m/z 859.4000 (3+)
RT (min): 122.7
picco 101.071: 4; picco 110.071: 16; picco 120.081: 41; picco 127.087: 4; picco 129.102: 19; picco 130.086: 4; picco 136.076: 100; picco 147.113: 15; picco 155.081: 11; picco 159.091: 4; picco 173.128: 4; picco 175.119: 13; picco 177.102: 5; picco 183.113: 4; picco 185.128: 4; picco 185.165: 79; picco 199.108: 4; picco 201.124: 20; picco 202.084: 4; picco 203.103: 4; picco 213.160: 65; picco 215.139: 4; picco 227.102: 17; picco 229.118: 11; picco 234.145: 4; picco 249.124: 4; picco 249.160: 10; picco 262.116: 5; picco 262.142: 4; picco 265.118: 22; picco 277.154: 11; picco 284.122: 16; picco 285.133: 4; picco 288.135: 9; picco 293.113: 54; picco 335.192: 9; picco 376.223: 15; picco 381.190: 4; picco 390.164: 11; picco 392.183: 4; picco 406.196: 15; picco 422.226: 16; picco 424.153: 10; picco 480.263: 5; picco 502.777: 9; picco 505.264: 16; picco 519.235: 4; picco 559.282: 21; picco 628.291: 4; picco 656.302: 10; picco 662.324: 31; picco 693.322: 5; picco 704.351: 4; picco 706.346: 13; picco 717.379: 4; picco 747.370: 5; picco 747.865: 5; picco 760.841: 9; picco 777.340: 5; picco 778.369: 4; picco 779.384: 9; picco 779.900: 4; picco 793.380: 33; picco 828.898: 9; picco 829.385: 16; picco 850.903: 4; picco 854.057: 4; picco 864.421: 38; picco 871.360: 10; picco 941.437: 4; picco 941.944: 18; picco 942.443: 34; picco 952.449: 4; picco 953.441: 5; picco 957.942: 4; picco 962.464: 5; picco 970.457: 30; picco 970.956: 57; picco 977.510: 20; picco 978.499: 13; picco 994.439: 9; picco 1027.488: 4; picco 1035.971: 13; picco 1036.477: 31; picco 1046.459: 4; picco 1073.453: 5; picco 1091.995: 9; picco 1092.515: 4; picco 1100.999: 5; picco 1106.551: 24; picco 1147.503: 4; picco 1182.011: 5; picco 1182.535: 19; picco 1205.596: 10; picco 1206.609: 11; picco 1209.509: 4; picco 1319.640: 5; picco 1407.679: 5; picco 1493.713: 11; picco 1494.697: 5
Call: VLYEMGPEYSSN[Deamidated]VELASFHSTSK
Confidence: 95%
Modifications: deamidation on N12
Mass error: -0.3 ppm
Share of listed intensity explained: 74%
Bonds covered: 19 of 22
Organism: Homo sapiens
Stretches of unproven order: V1-L2, P7-E8, S11-N12
Identified fragments:
110.071,imm(H)
120.081,imm(F)
127.087,int GP-CO
129.102,y1-H2O
130.086,y1-NH3
136.076,imm(Y)
147.113,y1
155.081,int GP
185.128,int LA
185.165,a2
199.108,int PE-CO
201.124,int VE-CO
203.103,y4-NH3++
213.160,b2
227.102,int PE
229.118,int VE
234.145,y2
249.160,int LY-CO
265.118,int YE-CO
277.154,int LY
284.122,int GPE
285.133,int FH
293.113,int YE
335.192,y3
376.223,b3
390.164,int PEY
406.196,int LYE
422.226,y4
424.153,int YEM
505.264,b4
559.282,y5
693.322,b6
704.351,y13++
706.346,y6
747.865,y14++
793.380,y7
829.385,y15++
864.421,y8
942.443,y17++
970.956,y18++
977.510,y9
1036.477,y19++
1091.995,y20-H2O++
1100.999,y20++
1106.551,y10
1182.535,y21++
1205.596,y11
1206.609,y11 isotope
1407.679,y13
1494.697,y14

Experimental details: Source organism: Homo sapiens. Sample details: material: prostate tissue, formalin-fixed paraffin-embedded; method: Super-SILAC spike-in standard, SAX fractionation, Q Exactive; extract: whole cell protein extract, FASP digest. Proteolysis: trypsin. Fragmentation used: HCD.